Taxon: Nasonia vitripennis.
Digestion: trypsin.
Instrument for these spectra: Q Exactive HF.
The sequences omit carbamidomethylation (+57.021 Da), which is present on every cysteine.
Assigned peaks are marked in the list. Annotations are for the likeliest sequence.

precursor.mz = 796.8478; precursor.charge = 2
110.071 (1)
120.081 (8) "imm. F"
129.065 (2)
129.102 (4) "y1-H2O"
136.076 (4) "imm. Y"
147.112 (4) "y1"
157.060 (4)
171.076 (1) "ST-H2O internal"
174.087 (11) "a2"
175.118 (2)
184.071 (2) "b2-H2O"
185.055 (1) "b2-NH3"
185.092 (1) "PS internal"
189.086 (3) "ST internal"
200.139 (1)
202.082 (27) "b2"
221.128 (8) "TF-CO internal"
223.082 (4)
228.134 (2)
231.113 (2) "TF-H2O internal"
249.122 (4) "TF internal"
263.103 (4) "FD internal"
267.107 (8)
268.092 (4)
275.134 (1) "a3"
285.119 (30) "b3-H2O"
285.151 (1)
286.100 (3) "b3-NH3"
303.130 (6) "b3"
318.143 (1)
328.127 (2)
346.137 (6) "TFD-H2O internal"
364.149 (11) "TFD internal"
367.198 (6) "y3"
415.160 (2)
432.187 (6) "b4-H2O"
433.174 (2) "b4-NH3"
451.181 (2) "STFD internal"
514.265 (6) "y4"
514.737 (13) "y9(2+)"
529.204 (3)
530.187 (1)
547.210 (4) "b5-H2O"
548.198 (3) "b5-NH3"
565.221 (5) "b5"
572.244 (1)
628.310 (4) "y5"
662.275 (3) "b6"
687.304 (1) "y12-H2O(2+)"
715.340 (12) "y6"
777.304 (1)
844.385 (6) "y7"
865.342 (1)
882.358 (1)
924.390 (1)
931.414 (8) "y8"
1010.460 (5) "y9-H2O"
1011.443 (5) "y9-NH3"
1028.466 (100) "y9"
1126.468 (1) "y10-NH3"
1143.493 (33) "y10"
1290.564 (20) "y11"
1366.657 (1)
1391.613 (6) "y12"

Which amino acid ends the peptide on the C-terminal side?
That is lysine (K).

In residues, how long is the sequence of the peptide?
It has 14 residues.

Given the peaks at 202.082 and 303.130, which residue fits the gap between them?
With a residue mass of 101.048, threonine (T) matches the gap of 101.048.

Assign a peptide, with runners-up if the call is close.
NSTFDPSESNFGYK (confidence 0.99)